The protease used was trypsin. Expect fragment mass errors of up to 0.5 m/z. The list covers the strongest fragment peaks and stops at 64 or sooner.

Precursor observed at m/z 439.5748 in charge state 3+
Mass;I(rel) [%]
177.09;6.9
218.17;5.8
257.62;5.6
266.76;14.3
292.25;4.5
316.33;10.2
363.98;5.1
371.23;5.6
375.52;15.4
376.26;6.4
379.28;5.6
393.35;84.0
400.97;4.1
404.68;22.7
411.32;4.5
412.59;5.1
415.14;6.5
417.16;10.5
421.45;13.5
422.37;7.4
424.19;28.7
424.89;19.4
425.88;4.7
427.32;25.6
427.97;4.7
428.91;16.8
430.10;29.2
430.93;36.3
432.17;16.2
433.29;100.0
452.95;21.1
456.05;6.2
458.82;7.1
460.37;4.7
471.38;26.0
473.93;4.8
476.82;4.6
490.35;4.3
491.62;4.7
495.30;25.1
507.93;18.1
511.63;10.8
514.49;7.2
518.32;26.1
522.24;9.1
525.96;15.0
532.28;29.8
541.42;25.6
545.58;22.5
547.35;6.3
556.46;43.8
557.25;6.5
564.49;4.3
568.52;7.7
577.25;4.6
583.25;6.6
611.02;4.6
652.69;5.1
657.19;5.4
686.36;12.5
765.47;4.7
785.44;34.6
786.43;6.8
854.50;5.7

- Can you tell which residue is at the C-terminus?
  R, arginine.

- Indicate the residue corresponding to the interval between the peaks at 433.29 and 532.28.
  The gap equals 98.99 and corresponds to valine (V), which has a residue mass of 99.07.

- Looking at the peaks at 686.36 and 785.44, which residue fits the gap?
  Here the gap is 99.08, a match for valine (V) with its residue mass of 99.07.

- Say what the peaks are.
  - y3, 376.26
- y4, 433.29
- y5, 532.28
- y5^2, 266.76
- y6^2, 316.33
- y9^2, 473.93
- b3, 371.23
- b6, 686.36
- b7, 785.44
- b7^2, 393.35
- b9^2, 471.38
- b7 M+1, 786.43

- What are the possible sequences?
  DRVPFAVVGSNR
Confidence: almost certain

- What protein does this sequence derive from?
  Septin-7 (CGI_10003886, K1PCA0), residues 396 to 407; number of other genes with the same peptide: 5.

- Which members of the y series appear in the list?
  y3, y4, y5, y6 and y9.

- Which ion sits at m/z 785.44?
  The peak at m/z 785.44 is b7: the first 7 residues (DRVPFAV), charge 1+.